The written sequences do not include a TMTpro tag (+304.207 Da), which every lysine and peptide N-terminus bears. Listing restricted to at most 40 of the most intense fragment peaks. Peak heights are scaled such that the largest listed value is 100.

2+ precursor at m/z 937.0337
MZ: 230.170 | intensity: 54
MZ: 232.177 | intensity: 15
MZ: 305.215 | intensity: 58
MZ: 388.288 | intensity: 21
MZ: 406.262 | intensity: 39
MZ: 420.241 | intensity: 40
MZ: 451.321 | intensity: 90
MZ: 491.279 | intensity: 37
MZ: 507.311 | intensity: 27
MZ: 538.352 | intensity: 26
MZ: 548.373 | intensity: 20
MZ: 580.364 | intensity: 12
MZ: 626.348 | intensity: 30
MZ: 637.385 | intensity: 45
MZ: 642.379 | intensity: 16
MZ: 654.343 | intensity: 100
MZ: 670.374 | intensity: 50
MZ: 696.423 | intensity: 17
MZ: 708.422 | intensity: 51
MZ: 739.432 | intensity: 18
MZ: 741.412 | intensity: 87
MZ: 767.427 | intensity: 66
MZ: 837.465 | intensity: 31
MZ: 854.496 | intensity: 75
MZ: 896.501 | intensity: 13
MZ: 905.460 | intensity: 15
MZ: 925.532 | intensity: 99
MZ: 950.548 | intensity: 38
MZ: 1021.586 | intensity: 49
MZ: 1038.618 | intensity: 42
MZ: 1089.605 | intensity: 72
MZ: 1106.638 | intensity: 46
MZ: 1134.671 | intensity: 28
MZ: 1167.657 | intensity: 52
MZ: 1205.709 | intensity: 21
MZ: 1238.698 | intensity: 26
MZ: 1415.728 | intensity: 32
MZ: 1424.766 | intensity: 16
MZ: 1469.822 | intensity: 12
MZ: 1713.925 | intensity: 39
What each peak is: whole tag = 305.215, b1+ = 420.241, y1+ = 451.321, b2+ = 491.279, y2+ = 538.352, a3+ = 626.348, b3+ = 654.343, y4+ = 696.423, a4+ = 739.432, b4+ = 767.427, y6+ = 896.501, y8-NH3+ = 1089.605, y8+ = 1106.638
Peptide call: DAYLPLAESASK
Estimated confidence: 99%
Mods: only the fixed ones
Calculated mass: 1872.0490 Da
Mass error: +2.1 ppm
Backbone bonds with an ion: 8 of 11
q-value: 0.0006
Source protein: Cytoplasmic dynein 2 heavy chain 1 (Dync2h1, Q45VK7)
Position in protein: 3489-3500
Stretches of unproven order: P5-L6, A7-E8, S9-A10

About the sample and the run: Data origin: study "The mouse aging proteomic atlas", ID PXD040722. organism=Mus musculus. Sample details: strain: C57BL/6J; genotype: wild type; mixed in run: ages 6, 15, 24 and 30 months. Protease for the digest: trypsin. The instrument was Orbitrap Fusion Lumos.